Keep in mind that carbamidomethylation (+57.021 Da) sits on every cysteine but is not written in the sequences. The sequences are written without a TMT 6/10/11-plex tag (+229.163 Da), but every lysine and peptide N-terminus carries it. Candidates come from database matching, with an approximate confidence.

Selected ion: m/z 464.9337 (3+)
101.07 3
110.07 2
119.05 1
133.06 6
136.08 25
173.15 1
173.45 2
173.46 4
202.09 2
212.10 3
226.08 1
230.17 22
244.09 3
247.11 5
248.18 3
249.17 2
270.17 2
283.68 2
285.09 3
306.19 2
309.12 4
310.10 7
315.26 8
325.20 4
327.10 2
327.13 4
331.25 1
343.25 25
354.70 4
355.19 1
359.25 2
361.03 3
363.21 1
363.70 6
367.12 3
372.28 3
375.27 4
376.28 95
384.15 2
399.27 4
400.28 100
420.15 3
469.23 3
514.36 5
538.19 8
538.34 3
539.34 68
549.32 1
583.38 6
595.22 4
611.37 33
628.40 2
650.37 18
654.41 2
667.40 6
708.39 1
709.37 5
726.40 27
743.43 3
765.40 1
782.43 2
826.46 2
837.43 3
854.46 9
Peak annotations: {"376.28": "y1", "539.34": "y2", "270.17": "y2^2+", "667.40": "y3", "782.43": "y4", "343.25": "b1", "400.28": "b2", "611.37": "b4", "726.40": "b5", "854.46": "b6", "359.25": "y1-17", "650.37": "y3-17", "765.40": "y4-17", "708.39": "b5-18", "709.37": "b5-17", "837.43": "b6-17", "315.26": "a1", "372.28": "a2", "583.38": "a4", "826.46": "a6", "212.10": "internal PN", "244.09": "internal DQ", "327.13": "internal PND", "384.15": "internal GPND", "101.07": "imm(Q)", "136.08": "imm(Y)", "230.17": "whole tag"}
Possible peptides:
1. LGPNDQYK, probability 99%
Mods: only the fixed ones | Formula: C57[13C]8H103N13[15N]2O18 | Calculated mass: 1391.7815 Da | Precursor mass error: -1.6 ppm | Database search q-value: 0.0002 | Order not shown by the fragments: P3-N4

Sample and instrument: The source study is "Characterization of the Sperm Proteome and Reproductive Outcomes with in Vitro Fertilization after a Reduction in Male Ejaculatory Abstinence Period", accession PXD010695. Organism of origin: Homo sapiens. The digesting enzyme was trypsin. Which instrument and fragmentation? Orbitrap Fusion and HCD.